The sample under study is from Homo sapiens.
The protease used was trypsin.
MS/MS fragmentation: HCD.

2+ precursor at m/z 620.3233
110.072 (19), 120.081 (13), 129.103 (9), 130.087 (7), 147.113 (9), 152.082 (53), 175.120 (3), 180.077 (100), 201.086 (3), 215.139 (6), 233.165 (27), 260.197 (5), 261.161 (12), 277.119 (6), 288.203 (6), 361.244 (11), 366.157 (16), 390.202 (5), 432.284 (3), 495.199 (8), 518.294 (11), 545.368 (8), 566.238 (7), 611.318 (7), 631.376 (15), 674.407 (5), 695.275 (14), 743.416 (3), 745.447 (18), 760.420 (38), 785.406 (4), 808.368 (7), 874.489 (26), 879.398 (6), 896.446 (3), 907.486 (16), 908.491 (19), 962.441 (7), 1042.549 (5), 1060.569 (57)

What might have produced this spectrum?
#1 (ac)-HWEAELATLK (99%)

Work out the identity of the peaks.
180.08 [b1], 1060.57 [y9], 152.08 [a1], 874.49 [y8], 110.07 [Imm-H], 745.45 [y7], 366.16 [b2], 695.28 [b5], 361.24 [y3], 147.11 [y1], 129.10 [y1-H2O], 495.20 [b3], 545.37 [y5], 130.09 [y1-NH3], 962.44 [b8-H2O], 611.32 [prec-H2O²⁺], 808.37 [b6], 566.24 [b4], 879.40 [b7], 215.14 [TL internal], 674.41 [y6], 260.20 [y2], 1042.55 [y9-H2O], 432.28 [y4], 201.09 [EA internal]

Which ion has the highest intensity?
The ion b1 accounts for m/z 180.077: the first residue (H), charge 1+.

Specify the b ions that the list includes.
b1, b2, b3, b4, b5, b6 and b7.

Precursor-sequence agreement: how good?
Calculated m/z 620.3220 implies an error of +2.0 ppm.